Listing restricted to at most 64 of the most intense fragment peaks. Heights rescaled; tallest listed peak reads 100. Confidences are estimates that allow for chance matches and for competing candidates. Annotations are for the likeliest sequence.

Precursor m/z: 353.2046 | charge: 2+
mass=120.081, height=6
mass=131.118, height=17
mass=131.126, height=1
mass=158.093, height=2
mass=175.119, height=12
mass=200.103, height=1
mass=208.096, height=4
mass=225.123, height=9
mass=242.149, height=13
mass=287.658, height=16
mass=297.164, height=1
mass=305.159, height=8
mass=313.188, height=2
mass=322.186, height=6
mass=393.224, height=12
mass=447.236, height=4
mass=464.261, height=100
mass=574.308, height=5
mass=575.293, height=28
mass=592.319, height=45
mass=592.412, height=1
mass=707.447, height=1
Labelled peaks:
m/z 175.119: y_1 +R
m/z 322.186: y_2 +F
m/z 393.224: y_3 +A
m/z 464.261: y_4 +A
m/z 592.319: y_5 +Q
m/z 242.149: b_2 +IQ
m/z 313.188: b_3 +A
m/z 158.093: y_1-NH3
m/z 305.159: y_2-NH3
m/z 447.236: y_4-NH3
m/z 575.293: y_5-NH3
m/z 225.123: b_2-NH3
m/z 200.103: QA internal
m/z 120.081: F immonium
Peptide call: IQAAFR 80%; else LQAAFR 15%
Measured neutral mass: 704.395 Da

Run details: The sample comes from Homo sapiens. Which fragmentation method? HCD.